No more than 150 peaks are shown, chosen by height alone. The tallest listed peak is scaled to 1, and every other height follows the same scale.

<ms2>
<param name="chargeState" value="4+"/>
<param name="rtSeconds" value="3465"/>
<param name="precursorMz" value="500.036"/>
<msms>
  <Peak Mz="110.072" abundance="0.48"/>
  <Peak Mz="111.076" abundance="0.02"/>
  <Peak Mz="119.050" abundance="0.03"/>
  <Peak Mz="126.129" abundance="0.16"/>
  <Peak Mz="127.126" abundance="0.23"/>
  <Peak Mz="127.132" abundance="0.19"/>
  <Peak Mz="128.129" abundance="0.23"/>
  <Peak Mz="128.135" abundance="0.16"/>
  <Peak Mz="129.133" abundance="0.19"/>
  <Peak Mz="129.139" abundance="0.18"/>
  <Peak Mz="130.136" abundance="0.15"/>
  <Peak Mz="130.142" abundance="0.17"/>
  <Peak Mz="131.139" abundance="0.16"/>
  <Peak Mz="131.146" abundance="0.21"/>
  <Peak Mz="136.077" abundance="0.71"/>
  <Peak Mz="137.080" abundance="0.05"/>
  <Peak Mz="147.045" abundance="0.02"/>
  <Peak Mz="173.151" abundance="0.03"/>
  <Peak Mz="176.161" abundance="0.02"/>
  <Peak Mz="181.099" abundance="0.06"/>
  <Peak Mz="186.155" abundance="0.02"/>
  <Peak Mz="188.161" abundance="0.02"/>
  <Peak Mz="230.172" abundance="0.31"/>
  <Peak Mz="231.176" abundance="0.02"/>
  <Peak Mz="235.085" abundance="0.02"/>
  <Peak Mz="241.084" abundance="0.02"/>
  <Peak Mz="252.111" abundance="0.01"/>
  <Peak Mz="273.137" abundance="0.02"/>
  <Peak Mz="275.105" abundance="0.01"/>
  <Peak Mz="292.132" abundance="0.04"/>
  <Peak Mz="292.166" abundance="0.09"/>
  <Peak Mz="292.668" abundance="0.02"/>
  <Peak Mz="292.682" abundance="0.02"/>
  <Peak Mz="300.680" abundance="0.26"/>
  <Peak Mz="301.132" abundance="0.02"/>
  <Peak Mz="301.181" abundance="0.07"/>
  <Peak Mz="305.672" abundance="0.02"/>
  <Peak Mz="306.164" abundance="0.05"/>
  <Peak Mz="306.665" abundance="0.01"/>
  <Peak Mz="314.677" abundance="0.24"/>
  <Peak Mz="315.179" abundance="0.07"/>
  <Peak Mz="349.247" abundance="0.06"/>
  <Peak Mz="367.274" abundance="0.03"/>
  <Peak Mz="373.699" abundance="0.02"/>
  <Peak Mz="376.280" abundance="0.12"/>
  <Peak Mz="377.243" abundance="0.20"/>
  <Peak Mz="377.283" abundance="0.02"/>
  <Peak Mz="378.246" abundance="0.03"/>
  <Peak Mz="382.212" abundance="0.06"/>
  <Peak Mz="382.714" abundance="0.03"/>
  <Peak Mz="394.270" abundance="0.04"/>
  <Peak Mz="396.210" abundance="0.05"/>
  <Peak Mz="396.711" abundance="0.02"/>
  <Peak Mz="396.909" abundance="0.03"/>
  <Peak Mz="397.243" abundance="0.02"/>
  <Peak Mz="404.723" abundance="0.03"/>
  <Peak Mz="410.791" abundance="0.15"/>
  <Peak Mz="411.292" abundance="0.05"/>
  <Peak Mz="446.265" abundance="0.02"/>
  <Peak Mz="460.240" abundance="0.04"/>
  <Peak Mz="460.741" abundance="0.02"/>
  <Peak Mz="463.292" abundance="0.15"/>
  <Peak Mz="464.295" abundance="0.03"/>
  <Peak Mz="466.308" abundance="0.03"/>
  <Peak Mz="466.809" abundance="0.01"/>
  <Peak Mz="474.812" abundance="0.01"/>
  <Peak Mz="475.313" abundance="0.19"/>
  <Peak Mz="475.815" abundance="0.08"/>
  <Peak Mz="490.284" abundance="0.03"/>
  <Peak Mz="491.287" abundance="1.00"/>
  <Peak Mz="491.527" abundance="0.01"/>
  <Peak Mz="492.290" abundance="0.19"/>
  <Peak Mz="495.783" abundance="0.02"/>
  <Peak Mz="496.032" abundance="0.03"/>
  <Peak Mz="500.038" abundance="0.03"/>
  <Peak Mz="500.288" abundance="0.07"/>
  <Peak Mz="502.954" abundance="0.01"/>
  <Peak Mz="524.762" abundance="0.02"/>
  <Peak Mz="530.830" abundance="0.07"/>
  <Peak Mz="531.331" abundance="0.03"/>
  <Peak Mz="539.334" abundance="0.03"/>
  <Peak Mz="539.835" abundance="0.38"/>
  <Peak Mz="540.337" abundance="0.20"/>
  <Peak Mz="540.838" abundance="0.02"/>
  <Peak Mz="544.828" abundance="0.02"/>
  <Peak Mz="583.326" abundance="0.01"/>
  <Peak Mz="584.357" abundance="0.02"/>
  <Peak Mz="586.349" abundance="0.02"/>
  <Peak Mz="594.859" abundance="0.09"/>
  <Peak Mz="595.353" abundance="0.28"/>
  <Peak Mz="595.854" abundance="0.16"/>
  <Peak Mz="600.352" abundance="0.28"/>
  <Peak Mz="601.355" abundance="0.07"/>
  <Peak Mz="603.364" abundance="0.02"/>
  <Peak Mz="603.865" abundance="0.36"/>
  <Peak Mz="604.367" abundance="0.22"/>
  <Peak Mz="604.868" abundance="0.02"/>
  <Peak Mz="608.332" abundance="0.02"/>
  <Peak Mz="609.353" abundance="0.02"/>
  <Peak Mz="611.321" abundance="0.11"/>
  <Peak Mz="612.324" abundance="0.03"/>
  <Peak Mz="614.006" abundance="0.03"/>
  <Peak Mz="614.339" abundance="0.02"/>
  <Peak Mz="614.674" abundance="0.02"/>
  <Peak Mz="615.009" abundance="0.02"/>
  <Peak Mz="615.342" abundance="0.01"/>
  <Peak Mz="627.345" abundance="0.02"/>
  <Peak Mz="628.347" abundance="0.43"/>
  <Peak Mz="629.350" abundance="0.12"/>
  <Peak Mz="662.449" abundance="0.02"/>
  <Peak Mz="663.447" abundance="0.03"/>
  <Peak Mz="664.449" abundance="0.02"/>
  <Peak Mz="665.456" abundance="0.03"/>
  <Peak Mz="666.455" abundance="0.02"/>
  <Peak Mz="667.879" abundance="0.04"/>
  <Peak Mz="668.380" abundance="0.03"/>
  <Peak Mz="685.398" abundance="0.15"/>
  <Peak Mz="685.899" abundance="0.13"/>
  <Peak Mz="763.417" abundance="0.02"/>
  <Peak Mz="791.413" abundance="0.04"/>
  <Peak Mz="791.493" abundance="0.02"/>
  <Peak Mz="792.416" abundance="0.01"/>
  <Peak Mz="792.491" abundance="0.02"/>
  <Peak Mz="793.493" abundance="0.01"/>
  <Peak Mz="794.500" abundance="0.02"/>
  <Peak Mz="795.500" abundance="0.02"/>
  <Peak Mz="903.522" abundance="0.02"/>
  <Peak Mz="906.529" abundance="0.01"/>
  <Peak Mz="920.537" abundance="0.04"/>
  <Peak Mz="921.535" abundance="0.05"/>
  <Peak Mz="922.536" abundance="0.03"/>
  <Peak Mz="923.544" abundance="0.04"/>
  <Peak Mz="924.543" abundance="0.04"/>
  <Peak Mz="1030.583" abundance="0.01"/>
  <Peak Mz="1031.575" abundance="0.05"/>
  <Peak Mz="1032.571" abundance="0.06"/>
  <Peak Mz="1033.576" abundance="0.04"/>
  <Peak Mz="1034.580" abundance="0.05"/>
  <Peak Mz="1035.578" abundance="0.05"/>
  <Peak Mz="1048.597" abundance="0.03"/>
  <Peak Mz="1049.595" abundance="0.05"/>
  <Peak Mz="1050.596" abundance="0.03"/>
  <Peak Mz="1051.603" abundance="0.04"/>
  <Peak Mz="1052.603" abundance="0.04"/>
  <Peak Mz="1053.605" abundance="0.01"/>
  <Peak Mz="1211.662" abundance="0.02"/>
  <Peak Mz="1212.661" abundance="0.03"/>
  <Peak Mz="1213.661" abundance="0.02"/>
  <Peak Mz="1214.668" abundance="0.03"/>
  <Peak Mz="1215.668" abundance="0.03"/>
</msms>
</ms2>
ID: [+229.1629]-FNHYQEESK[+229.1629]K[+229.1629] 99%
Chemical formula: C82[13C]12H144N19[15N]3O25 | Monoisotopic mass: 1996.0987 Da | Bond coverage: 9 of 9 | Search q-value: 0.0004 | Protein match: DUF1232 domain-containing protein (Dhaf_0867, B8FX44) | Location: 15-24 | Protein's organism: Desulfitobacterium hafniense | Precursor neutral mass: 1996.115 Da
Annotation:
376.280: y(1)
367.274: y(2)²⁺
410.791: y(3)²⁺
475.313: y(4)²⁺
539.835: y(5)²⁺
603.865: y(6)²⁺
685.398: y(7)²⁺
502.954: y(8)³⁺
377.243: b(1)
491.287: b(2)
628.347: b(3)
314.677: b(3)²⁺
791.413: b(4)
396.210: b(4)²⁺
460.240: b(5)²⁺
524.762: b(6)²⁺
466.308: y(4)-H2O²⁺
530.830: y(5)-H2O²⁺
594.859: y(6)-H2O²⁺
595.353: y(6)-NH3²⁺
611.321: b(3)-NH3
305.672: b(3)-H2O²⁺
306.164: b(3)-NH3²⁺
349.247: a(1)
463.292: a(2)
600.352: a(3)
763.417: a(4)
495.783: parent-NH3⁴⁺
500.038: parent⁴⁺
252.111: internal NH
273.137: internal HY-CO
292.132: internal YQ
301.132: internal HY
110.072: imm(H)
136.077: imm(Y)
230.172: tag ion
126.129: reporter
127.126: reporter
127.132: reporter
128.129: reporter
128.135: reporter
129.133: reporter
129.139: reporter
130.136: reporter
130.142: reporter
131.139: reporter
131.146: reporter
111.076: imm(H) 13C
137.080: imm(Y) 13C
231.176: tag ion 13C
306.665: b(3)-NH3²⁺ 13C
315.179: b(3)²⁺ 13C
377.283: y(1) 13C
378.246: b(1) 13C
396.711: b(4)²⁺ 13C
411.292: y(3)²⁺ 13C
460.741: b(5)²⁺ 13C
464.295: a(2) 13C
466.809: y(4)-H2O²⁺ 13C
475.815: y(4)²⁺ 13C
492.290: b(2) 13C
496.032: parent-NH3⁴⁺ 13C
500.288: parent⁴⁺ 13C
531.331: y(5)-H2O²⁺ 13C
540.337: y(5)²⁺ 13C
540.838: y(5)²⁺ 13C2
595.854: y(6)-NH3²⁺ 13C
601.355: a(3) 13C
604.367: y(6)²⁺ 13C
604.868: y(6)²⁺ 13C2
612.324: b(3)-NH3 13C
629.350: b(3) 13C
685.899: y(7)²⁺ 13C
792.416: b(4) 13C

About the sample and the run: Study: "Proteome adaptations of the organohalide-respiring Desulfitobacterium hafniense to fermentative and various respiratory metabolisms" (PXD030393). Sample species: Desulfitobacterium hafniense DCB-2. Recorded for this sample: strain: DCB-2; material: cells; extract: OFF-Gel peptide fraction; fraction: 09. The protease here was trypsin. Instrument: Orbitrap Fusion Lumos; fragmentation: HCD.